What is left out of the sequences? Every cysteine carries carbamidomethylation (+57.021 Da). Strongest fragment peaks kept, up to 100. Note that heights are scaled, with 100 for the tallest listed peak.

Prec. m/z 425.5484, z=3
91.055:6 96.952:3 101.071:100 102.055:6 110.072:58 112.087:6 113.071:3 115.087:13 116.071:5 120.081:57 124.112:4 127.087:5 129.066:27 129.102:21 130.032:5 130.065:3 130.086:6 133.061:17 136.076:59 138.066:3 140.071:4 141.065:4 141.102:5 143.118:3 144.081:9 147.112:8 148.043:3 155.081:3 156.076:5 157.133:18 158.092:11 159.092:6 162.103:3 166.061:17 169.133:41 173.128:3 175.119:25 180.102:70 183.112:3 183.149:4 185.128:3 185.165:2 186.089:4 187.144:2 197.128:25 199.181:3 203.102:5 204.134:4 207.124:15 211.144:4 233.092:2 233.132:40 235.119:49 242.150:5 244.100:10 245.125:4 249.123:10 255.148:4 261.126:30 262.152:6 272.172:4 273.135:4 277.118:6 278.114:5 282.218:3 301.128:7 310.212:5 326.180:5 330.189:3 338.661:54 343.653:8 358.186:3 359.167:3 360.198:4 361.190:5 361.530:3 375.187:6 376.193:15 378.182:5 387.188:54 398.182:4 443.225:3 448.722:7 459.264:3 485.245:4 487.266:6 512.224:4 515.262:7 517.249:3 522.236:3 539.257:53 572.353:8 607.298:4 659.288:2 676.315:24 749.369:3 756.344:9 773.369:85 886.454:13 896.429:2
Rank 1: GALM(ox)LPHYNSR (secure, 99%)
Modifications: oxidation on M4; Theoretical neutral mass: 1273.6237 Da; Mass error: -0.3 ppm; Share of listed intensity explained: 58%; Bonds covered: 9 of 10; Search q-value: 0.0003; Precursor neutral mass: 1273.623 Da
Peak annotations:
mz,ion
101.07,a2
773.37,y6
136.08,Y immonium
110.07,H immonium
387.19,y6²⁺
338.66,y5²⁺
539.26,y4
235.12,int. PH
261.13,y4-H2O²⁺
129.07,b2
175.12,y1
676.32,y5
157.13,int. AL-CO
207.12,int. PH-CO
376.19,y3
886.45,y7
158.09,y1-NH3
756.34,y6-NH3
301.13,int. HY
112.09,R-NH3 immonium
262.15,y2
378.18,y6-H2O²⁺
278.11,int. YN
242.15,b3
398.18,int. PHY
183.15,int. LP-CO
211.14,int. LP
245.13,y2-NH3
512.22,int. PHYN
485.25,y8-CH4SO²⁺
273.14,int. HY-CO
185.13,int. AL
358.19,y3-H2O
359.17,y3-NH3
522.24,y4-NH3
517.25,y8²⁺
659.29,y5-NH3

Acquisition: Enzymatic digestion was performed using trypsin. Fragmentation mode: HCD.